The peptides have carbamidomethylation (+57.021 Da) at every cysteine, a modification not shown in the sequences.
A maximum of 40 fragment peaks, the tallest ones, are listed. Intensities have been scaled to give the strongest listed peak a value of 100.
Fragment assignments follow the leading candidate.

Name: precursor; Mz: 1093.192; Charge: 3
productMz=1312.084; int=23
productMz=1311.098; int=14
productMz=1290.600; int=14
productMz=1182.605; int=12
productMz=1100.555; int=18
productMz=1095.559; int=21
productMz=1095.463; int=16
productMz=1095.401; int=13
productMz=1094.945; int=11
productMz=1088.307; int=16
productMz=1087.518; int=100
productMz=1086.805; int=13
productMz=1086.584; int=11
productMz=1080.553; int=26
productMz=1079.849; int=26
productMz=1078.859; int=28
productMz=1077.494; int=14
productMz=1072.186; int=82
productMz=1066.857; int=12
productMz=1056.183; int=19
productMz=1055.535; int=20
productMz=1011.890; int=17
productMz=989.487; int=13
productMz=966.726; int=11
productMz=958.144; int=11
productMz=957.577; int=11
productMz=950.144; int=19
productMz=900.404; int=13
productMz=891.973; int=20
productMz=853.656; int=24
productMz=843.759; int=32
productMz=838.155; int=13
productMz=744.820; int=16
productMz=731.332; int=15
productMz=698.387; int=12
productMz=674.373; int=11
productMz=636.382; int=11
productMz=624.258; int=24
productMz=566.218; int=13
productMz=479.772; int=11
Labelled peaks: nothing assigned
Peptide candidates: unassigned
Observed mass: 3276.554 Da

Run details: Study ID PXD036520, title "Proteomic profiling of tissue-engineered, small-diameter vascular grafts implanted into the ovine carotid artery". The biological material was derived from Ovis aries. Proteolysis: trypsin. The data come from timsTOF Pro.